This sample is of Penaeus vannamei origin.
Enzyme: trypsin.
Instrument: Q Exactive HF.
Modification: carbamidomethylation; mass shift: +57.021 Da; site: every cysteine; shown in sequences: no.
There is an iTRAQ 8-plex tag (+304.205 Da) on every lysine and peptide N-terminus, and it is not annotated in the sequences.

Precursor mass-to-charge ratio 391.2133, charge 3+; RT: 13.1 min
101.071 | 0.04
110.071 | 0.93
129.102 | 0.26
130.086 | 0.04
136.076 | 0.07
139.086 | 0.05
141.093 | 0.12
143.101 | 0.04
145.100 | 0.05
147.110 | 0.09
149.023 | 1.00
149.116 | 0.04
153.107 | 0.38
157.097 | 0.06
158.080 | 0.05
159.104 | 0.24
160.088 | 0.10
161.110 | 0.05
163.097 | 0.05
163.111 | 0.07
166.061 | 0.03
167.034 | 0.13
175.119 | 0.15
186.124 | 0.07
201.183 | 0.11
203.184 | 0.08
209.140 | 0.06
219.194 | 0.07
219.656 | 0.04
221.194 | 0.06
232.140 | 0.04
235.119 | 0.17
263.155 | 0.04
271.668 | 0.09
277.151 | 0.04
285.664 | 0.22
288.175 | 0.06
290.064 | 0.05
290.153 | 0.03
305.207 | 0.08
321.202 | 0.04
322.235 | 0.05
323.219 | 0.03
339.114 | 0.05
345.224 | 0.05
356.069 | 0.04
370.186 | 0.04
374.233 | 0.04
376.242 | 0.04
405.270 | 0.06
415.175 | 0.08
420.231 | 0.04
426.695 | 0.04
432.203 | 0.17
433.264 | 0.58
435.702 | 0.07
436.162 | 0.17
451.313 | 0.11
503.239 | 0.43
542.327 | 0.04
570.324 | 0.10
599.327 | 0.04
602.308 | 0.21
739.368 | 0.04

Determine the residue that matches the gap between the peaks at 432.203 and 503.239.
The distance between the peaks is 71.036, which fits the residue mass of alanine (A), 71.037.

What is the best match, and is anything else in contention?
QHVAPCR
Confidence in the match: probable

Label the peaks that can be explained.
175.12: y1; 432.20: y3; 503.24: y4; 602.31: y5; 739.37: y6; 370.19: y6++; 433.26: b1; 570.32: b2; 285.66: b2++; 415.18: y3-NH3; 277.15: b2-NH3++; 405.27: a1; 542.33: a2; 101.07: immonium Q; 110.07: immonium H

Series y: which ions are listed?
y1, y3, y4, y5 and y6.